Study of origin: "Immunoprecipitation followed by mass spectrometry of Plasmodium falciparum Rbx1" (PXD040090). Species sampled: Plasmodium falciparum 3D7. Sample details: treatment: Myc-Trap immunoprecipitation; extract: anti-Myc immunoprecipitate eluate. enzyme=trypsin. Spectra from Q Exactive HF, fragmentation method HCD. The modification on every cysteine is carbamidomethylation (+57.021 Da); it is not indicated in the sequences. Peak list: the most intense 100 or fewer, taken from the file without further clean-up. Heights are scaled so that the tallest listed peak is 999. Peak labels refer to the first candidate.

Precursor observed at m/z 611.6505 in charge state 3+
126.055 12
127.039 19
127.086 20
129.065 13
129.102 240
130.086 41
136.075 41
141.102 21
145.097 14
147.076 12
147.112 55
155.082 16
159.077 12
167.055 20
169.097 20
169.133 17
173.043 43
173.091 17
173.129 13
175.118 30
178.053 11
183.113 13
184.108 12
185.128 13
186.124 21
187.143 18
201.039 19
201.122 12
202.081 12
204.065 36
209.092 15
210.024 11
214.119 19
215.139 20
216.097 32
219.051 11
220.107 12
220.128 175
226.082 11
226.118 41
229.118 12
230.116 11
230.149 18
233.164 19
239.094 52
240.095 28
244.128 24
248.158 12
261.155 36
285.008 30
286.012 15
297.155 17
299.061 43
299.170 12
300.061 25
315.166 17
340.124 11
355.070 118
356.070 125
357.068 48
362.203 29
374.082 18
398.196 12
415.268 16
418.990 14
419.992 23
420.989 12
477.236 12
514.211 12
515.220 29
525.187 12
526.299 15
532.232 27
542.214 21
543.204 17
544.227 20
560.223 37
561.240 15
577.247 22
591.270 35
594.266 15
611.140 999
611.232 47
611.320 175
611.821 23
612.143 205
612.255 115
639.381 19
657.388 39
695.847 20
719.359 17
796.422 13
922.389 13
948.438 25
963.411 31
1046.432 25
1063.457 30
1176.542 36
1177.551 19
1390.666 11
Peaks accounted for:
  129.10 y1-H2O
  130.09 y1-NH3
  147.11 y1
  173.09 y3-NH3++
  230.12 y4-H2O++
  230.15 b2
  244.13 y2-NH3
  261.16 y2
  297.16 internal TNV-H2O
  315.17 internal TNV
  362.20 y3
  477.24 y4
  526.30 b5-H2O
  532.23 y9++
  591.27 y5
  639.38 b6-H2O
  657.39 b6
  695.85 y12++
  719.36 y6
  948.44 y8
  1046.43 y9-NH3
  1063.46 y9
  1176.54 y10
  1177.55 y10 isotope
  1390.67 y12
Top candidate: KTNVTLLDNDKNDTNK
How sure: 0.99
PTMs: none
Elemental formula: C75H129N23O30
Explained intensity: 20%
Protein: Uncharacterized protein (PF3D7_0520800, A0A5K1K8L5)
Location: 831-846
Measured neutral mass: 1831.930 Da